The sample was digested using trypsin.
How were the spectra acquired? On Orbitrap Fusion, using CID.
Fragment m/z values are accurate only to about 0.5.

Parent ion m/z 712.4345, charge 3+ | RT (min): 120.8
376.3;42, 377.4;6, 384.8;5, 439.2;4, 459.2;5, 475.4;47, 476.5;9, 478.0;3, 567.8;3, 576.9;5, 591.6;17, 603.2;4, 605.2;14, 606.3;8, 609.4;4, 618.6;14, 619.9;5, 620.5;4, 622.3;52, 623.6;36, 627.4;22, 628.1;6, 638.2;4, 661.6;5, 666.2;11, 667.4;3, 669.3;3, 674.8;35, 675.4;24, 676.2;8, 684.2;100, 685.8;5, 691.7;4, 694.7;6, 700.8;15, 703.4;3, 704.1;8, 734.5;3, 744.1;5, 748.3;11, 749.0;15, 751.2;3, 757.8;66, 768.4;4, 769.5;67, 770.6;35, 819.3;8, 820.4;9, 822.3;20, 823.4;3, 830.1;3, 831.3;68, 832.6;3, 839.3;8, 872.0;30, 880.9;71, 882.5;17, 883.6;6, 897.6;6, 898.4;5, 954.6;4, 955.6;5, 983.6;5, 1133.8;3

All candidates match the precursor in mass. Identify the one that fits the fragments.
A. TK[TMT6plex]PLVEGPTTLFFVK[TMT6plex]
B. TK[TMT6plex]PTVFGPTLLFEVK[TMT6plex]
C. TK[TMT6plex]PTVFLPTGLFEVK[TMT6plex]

A: TK[TMT6plex]PLVEGPTTLFFVK[TMT6plex].

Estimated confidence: 99%
Labelled peaks:
684.2 → b11^2 or y10^2
880.9 → b14^2
831.3 → b13^2
769.5 → y4
757.8 → b12^2
622.3 → y3
475.4 → y2
376.3 → y1
770.6 → y4 13C
627.4 → b10^2
822.3 → b13-H2O^2 or b13-NH3^2
882.5 → y5
591.6 → y8^2
605.2 → y3-NH3
618.6 → b10-H2O^2
748.3 → b12-H2O^2
476.5 → y2 13C
839.3 → y13^2
883.6 → y5 13C
897.6 → b6
377.4 → y1 13C
459.2 → b2
983.6 → y6
576.9 → b9^2
954.6 → b7
768.4 → b5